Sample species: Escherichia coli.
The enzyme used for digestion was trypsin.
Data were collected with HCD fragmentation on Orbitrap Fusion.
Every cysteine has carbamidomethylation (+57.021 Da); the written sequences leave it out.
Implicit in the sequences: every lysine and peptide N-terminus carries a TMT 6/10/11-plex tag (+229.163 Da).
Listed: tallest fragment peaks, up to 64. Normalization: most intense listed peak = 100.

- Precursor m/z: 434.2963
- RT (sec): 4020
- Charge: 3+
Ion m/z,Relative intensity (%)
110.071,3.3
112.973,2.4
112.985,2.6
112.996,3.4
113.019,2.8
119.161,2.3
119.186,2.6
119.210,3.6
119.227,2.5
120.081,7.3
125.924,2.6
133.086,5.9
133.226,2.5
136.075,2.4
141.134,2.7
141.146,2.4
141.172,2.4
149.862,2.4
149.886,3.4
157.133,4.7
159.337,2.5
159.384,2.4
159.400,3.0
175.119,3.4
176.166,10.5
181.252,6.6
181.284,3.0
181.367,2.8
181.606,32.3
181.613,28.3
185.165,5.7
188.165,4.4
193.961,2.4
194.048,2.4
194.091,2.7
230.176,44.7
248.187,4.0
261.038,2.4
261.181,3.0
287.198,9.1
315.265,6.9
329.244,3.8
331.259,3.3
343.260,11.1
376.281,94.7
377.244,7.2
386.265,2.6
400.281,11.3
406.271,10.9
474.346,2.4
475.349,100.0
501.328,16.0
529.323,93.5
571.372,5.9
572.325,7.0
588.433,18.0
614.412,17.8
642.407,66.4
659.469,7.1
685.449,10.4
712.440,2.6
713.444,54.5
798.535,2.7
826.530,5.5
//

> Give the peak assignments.
y1 +K (376.28) | y2 +V (475.35) | y3 +I (588.43) | y4 +A (659.47) | b1 +L (343.26) | b2 +G (400.28) | b3 +E (529.32) | b4 +L (642.41) | b5 +A (713.44) | b6 +I (826.53) | a1 (315.27) | a3 (501.33) | a4 (614.41) | a5 (685.45) | a6 (798.54)

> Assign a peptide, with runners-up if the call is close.
  LGELAIVK (99%)

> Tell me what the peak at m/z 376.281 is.
m/z 376.281, ion y1, the last residue (K), charge 1+.